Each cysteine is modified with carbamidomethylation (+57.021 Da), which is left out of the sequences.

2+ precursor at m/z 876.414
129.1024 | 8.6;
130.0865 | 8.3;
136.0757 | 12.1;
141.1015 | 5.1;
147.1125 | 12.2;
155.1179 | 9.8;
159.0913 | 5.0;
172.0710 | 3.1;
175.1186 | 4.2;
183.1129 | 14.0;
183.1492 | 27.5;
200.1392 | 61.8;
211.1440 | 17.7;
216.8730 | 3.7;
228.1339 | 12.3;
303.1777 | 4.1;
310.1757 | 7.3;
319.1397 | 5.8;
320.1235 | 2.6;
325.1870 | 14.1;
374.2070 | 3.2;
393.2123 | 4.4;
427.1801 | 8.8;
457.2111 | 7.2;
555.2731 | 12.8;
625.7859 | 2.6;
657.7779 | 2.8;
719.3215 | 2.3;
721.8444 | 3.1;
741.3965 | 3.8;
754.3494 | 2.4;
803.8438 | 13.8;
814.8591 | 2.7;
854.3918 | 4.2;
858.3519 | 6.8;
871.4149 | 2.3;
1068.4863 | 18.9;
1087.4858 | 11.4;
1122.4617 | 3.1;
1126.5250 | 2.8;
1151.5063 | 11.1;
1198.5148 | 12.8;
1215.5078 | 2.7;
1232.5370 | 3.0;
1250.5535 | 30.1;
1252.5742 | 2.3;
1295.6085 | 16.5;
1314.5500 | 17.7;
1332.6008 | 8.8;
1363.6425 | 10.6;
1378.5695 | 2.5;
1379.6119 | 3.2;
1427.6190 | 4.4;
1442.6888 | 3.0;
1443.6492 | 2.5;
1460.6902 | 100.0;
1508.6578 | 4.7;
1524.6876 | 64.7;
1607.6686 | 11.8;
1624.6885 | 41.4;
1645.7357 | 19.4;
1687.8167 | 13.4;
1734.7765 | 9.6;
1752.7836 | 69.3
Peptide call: NLPIYSEEIVDM[+15.9949]YK + a sodium ion in place of a proton (+21.982 Da) (site open) (0.90)
Source protein: Myosin-9 (Myh9, Q62812) | Protein positions: 126-139 | Organism: Rattus norvegicus | Precursor neutral mass: 1750.813 Da
Ions assigned: 1460.69 y12-CH4SO+, 1524.69 y12+, 200.14 a2+, 1250.55 y10-CH4SO+, 1314.55 y10+, 1295.61 b11+, 325.19 b3+, 228.13 b2+, 147.11 y1+, 136.08 immonium Y, 1087.49 y9-CH4SO+, 1363.64 y11-CH4SO+, 129.10 y1-H2O+, 130.09 y1-NH3+, 310.18 y2+, 457.21 y3+, 393.21 y3-CH4SO+, 374.21 PIY internal, 657.78 y10++

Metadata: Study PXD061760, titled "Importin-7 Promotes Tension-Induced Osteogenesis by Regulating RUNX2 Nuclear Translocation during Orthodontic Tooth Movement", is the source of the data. The specimen is from Rattus norvegicus. Experimental condition: material: bone marrow mesenchymal stem cells (lysate); pull-down: anti-IPO7 antibody; extract: immunoprecipitate. The digest was prepared with trypsin. Source instrument: Q Exactive. Peaks come from MaxQuant's processed lists, in which most multiply charged fragments are given as 1+.